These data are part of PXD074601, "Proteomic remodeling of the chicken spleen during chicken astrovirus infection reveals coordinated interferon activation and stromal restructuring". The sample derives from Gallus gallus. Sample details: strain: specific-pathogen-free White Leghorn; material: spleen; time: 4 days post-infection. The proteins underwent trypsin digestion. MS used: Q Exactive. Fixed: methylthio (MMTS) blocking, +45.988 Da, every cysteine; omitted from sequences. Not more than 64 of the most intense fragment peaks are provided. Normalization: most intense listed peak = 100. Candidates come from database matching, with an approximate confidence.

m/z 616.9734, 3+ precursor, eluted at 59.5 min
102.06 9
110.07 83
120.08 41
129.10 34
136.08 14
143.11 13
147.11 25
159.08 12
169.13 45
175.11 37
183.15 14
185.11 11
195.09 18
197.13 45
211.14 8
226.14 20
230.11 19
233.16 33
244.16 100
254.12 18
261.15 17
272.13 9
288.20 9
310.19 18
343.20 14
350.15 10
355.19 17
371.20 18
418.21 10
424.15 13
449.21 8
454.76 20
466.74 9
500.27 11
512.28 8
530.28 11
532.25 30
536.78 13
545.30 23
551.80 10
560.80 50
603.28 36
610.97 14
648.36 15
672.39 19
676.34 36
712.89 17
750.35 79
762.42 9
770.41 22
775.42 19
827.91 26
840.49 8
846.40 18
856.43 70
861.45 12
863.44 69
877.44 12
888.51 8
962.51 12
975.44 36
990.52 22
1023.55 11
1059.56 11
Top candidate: HGDDESSPGVVLRPPMR (90%)
PTMs: none
Calculated monoisotopic mass: 1847.8948 Da
Mass error: +1.9 ppm
Bonds covered: 6 of 16
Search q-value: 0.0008
Neutral mass: 1847.898 Da
Assigned peaks:
500.27,y4
648.36,y12(2+)
712.89,y13(2+) +E
770.41,y14(2+) +D
827.91,y15(2+) +D
856.43,y16(2+) +G
195.09,b2 +HG
610.97,p-H2O(3+)
102.06,E immonium
110.07,H immonium